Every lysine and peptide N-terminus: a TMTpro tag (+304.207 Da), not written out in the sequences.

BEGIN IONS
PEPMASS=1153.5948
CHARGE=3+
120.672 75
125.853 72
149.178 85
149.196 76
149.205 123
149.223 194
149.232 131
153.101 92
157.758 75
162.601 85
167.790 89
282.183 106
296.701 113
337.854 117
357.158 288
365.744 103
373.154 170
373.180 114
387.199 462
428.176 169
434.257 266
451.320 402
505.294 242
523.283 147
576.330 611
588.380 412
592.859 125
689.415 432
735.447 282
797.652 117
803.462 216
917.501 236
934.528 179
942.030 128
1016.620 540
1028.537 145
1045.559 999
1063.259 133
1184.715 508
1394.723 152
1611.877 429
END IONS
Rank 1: EAALNNQPM[Oxidation]QVMAEPSNEPAPALFHK
Chance of being right: 50%
Alternative assignments: EAALNNQPMQVM[Oxidation]AEPSNEPAPALFHK, probability 45%
Same sequence; the site is what is uncertain.
Source protein: Histone-lysine N-methyltransferase Smyd1 (Smyd1, P97443); Position in protein: 463-488; Precursor neutral mass: 3457.763 Da
Labelled peaks, assuming the first: int. PAL 282.183, int. QPM[Oxidation] 373.154, int. EPSN 428.176, b1 434.257, y1 451.320, b2 505.294, b3 576.330, y2 588.380, y8++ 592.859, b4 689.415, y3 735.447, b5 803.462, b6 917.501, y6 1016.620, b7-NH3 1028.537, b7 1045.559, y8 1184.715, y12 1611.877

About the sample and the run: Sampled organism(s): Mus musculus. The sample: strain: C57BL/6J; genotype: wild type; mixed in run: ages 6, 15, 24 and 30 months. The sample was digested using trypsin. Acquisition was done on Orbitrap Fusion Lumos.